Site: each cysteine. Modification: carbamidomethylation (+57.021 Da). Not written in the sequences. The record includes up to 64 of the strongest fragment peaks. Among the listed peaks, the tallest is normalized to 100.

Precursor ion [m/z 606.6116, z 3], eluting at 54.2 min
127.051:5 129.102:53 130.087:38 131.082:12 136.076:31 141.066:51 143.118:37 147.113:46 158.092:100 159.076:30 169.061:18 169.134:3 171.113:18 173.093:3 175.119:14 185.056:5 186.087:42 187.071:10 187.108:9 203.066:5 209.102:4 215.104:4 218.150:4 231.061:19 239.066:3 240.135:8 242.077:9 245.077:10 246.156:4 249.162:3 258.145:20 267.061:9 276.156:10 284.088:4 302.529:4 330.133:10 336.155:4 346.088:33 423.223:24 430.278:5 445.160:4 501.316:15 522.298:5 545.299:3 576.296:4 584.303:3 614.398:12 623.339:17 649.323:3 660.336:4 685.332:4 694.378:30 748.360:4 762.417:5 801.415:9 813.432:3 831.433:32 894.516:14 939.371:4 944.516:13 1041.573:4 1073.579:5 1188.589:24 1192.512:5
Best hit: NADDDVDELHATVFEK
Confidence in the match: very strong
Elemental formula: C77H116N20O31
Calculated mass: 1816.8115 Da
Explained intensity: 64%
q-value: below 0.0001
Peak assignments: 147.113 = y1; 276.156 = y2; 423.223 = y3; 623.339 = y5; 694.378 = y6; 831.433 = y7; 944.516 = y8; 1188.589 = y10; 186.087 = b2; 129.102 = y1-H2O; 130.087 = y1-NH3; 258.145 = y2-H2O; 813.432 = y7-H2O; 169.061 = b2-NH3; 284.088 = b3-NH3; 158.092 = a2; 159.076 = internal-AD-CO; 173.093 = internal-AT; 187.071 = internal-AD; 187.108 = internal-DV-CO; 203.066 = internal-DD-CO; 209.102 = internal-HA; 215.104 = internal-DV; 231.061 = internal-DD; 245.077 = internal-DE; 346.088 = internal-DDD; 445.160 = internal-DDDV

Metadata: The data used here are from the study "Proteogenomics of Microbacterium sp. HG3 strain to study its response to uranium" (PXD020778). Sample from Microbacterium sp. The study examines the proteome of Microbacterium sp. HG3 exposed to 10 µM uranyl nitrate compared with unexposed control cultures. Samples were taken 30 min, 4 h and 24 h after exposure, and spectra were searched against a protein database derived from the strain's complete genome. The sample: strain: HG3. The digesting enzyme was trypsin. Acquired on Q Exactive HF.